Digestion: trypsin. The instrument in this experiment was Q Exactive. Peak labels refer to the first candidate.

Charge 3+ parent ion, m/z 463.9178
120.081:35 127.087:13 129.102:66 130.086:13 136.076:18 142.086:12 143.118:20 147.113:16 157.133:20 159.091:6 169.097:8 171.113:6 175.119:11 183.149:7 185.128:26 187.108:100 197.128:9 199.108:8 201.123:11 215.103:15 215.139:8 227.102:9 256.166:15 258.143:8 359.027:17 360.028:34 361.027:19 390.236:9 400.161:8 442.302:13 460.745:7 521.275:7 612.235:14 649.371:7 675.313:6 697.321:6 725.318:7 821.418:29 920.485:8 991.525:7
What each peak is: 129.102 (y1-H2O); 130.086 (y1-NH3); 147.113 (y1); 187.108 (a2); 215.103 (b2); 256.166 (LAA internal); 390.236 (y4); 460.745 (y9²⁺); 521.275 (y5); 649.371 (y6); 821.418 (y8); 920.485 (y9); 991.525 (y10)
Candidate sequences: {"DVLAAVGDKMSGVK": 0.99}
PTMs: none | Precursor mass error: -1.3 ppm | Matched intensity: 45% | Bond coverage: 8 of 13 | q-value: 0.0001 | Residues the ladder does not order: D1-V2, L3-A4, G7-D8, S11-V13